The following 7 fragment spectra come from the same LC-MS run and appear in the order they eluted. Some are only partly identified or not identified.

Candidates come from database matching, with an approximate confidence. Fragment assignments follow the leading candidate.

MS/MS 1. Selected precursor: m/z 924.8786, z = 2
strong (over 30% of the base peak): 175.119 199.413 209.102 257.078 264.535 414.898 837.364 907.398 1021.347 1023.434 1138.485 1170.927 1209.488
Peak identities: y10 = 1023.434, y1 = 175.119, y8 = 837.364, y12 = 1209.488, internal AH = 209.102
Putative IDs:
* [Acetyl]-MNGSAHADADENASSSSR | 0.60
* something else | 0.40

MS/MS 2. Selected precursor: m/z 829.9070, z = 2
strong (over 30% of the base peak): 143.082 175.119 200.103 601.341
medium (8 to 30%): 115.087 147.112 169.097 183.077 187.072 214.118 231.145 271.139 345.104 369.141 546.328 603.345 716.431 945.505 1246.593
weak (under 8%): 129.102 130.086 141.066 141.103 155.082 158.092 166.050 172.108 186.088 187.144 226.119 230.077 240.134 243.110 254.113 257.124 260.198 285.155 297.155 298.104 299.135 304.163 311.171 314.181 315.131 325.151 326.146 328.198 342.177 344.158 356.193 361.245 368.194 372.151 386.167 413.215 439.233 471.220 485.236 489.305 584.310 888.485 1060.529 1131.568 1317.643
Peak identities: b2 = 143.082, a2 = 115.087, y7 = 603.345, b3 = 214.118, internal AAQ = 271.139, y11 = 945.505, internal DGGD = 345.104, y1 = 147.112, y8 = 716.431, y6 = 546.328, y14 = 1246.593, y1-H2O = 129.102, y1-NH3 = 130.086, b4 = 342.177, y3 = 361.245, y12 = 1060.529, y2 = 260.198, y15 = 1317.643, b4-NH3 = 325.151, internal QAD = 315.131, internal IGGG = 285.155, y5 = 489.305, internal GGA = 186.088, internal AQAD = 386.167, a4 = 314.181, b5 = 413.215, y10 = 888.485, internal DGG = 230.077, internal GGGA = 243.110, y13 = 1131.568
Putative IDs:
* AAAQADADGGDIGGGATIK | 0.99
Formula: C67H111N21O28; Theoretical neutral mass: 1657.7907 Da; Error: +5.2 ppm; Backbone bonds with an ion: 15 of 18; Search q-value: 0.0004

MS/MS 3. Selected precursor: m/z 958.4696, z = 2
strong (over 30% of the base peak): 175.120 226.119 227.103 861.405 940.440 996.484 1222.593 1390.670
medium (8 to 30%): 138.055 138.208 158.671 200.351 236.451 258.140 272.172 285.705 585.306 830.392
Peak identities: y1 = 175.120, y16 = 1390.670, internal PE = 227.103, y12 = 996.484, y14 = 1222.593, b3 = 226.119, y7 = 585.306
Putative IDs:
* GPAGAATPAPEPEGGAPGAAGGR | 0.90
Formula: C80H126N26O29; Theoretical neutral mass: 1914.9184 Da; Error: +3.3 ppm; Backbone bonds with an ion: 6 of 22; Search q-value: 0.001

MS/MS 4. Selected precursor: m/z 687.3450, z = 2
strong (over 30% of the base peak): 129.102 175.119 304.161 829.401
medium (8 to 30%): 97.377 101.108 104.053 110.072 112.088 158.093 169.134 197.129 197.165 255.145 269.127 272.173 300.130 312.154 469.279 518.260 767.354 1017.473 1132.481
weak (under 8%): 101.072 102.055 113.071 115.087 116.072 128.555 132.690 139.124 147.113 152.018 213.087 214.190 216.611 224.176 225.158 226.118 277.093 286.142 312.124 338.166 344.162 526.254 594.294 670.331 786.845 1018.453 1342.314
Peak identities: y2 = 304.161, y1 = 175.119, y7 = 829.401, y9 = 1017.473, internal PVD = 312.154, y4 = 518.260, y10 = 1132.481, imm(M) = 104.053, y1-NH3 = 158.093, internal PV = 197.129, internal PV-CO = 169.134, imm(R-NH3) = 112.088, a1 = 101.108, a2 = 214.190, b2-H2O = 224.176, internal PVDVD = 526.254, imm(E) = 102.055, internal LDG = 286.142, b2-NH3 = 225.158
Putative IDs:
* KLDGMPVDVDER | 0.99
Formula: C57H96N16O21S; Theoretical neutral mass: 1372.6657 Da; Error: +7.1 ppm; Backbone bonds with an ion: 6 of 11; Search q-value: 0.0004

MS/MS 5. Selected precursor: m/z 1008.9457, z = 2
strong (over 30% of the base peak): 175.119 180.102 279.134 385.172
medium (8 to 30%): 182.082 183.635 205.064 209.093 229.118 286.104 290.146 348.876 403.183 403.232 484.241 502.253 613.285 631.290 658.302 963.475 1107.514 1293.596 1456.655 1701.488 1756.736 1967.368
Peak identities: y1 = 175.119, y13 = 1293.596, y18 = 1756.736, y11 = 1107.514, y9 = 963.475, y14 = 1456.655, y2 = 290.146, y3 = 403.232
Putative IDs:
* IM[Oxidation]GGGEYGEGSGGANNFLDR | 0.90
Formula: C83H125N25O32S; Theoretical neutral mass: 2015.8643 Da; Error: +6.2 ppm; Backbone bonds with an ion: 8 of 19; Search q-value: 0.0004

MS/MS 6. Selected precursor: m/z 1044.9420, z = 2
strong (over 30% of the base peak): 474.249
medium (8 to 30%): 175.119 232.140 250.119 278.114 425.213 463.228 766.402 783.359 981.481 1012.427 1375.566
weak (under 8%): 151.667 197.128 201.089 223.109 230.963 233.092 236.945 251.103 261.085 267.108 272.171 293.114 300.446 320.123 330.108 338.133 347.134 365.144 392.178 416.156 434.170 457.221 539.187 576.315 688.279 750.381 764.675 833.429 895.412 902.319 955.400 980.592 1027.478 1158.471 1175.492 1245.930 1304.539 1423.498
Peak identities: y4 = 474.249, a2 = 250.119, b2 = 278.114, y1 = 175.119, y7 = 783.359, y13 = 1375.566, y10 = 1012.427, b3-H2O = 347.134, y12 = 1304.539, internal YS = 251.103, internal YS-H2O = 233.092, y11 = 1175.492, b2-NH3 = 261.085, y9 = 955.400, b3 = 365.144, internal YSS-H2O = 320.123, internal YSS = 338.133, y4-NH3 = 457.221, b4-H2O = 434.170, y11-NH3 = 1158.471, internal YS-CO = 223.109, internal EY = 293.114, internal AE = 201.089
Putative IDs:
* NYSSYVAEYGGDGHDPMAR | 0.99
Formula: C89H125N25O32S; Theoretical neutral mass: 2087.8643 Da; Error: +2.5 ppm; Backbone bonds with an ion: 10 of 18; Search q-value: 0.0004

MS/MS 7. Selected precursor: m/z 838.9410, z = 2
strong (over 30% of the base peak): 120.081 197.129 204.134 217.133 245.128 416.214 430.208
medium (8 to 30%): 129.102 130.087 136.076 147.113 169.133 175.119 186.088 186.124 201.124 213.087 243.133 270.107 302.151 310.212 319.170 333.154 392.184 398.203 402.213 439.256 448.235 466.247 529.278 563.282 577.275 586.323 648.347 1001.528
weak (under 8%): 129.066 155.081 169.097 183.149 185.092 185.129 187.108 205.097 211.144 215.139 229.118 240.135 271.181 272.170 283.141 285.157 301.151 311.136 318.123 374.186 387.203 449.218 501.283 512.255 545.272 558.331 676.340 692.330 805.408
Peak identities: imm(F) = 120.081, a2 = 217.133, y4 = 416.214, y2 = 204.134, b2 = 245.128, internal VP = 197.129, internal PFGQ = 430.208, y1-H2O = 129.102, internal PVLE = 439.256, internal VP-CO = 169.133, y5 = 563.282, internal PVL = 310.212, internal PFG = 302.151, y4-H2O = 398.203, y9 = 1001.528, internal LE = 243.133, internal FGQ = 333.154, internal PD = 213.087, internal PFGQV = 529.278, internal GQ = 186.088, y2-H2O = 186.124, y1 = 147.113, a6 = 648.347, internal PDG = 270.107, b5 = 577.275, y1-NH3 = 130.087, internal PVLEF = 586.323, internal GQV = 285.157, y7 = 805.408, internal PD-CO = 185.092, y6 = 692.330, b4 = 449.218, internal LE-CO = 215.139, y5-H2O = 545.272, y3-H2O = 301.151, b6 = 676.340, internal FG = 205.097, b3-H2O = 374.186, y2-NH3 = 187.108
Putative IDs:
* FPFGQVPVLEFPDGK | 0.99
Formula: C82H117N17O21; Theoretical neutral mass: 1675.8610 Da; Error: +3.8 ppm; Backbone bonds with an ion: 10 of 14; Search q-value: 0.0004

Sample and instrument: Organism(s): Chlamydomonas reinhardtii. Proteolytic enzyme: trypsin. Spectra were acquired by HCD fragmentation; the instrument was Q Exactive HF.